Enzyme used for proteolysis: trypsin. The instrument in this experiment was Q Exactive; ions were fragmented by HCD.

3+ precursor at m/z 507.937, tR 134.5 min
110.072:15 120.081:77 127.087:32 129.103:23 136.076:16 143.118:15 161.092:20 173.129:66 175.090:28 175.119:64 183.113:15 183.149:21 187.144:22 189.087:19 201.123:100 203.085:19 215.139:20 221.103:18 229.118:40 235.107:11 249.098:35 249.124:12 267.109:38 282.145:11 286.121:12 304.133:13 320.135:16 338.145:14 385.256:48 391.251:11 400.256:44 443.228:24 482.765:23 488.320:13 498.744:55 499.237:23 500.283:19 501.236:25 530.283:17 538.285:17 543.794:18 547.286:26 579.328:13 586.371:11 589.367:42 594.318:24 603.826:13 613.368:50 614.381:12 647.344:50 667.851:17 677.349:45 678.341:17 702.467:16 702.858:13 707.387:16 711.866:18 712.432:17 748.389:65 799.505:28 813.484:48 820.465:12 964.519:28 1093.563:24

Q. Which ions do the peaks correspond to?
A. y1 175.119, y4 579.328, y5 707.387, y6 820.465, y8 964.519, y8++ 482.765, y9 1093.563, y9++ 547.286, y10++ 603.826, y11++ 647.344, y12++ 711.866, b2 229.118, y9-H2O++ 538.285, y12-H2O++ 702.858, a2 201.123, F immonium 120.081

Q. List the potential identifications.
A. VESLEGSLQEFKR
Probability: 99%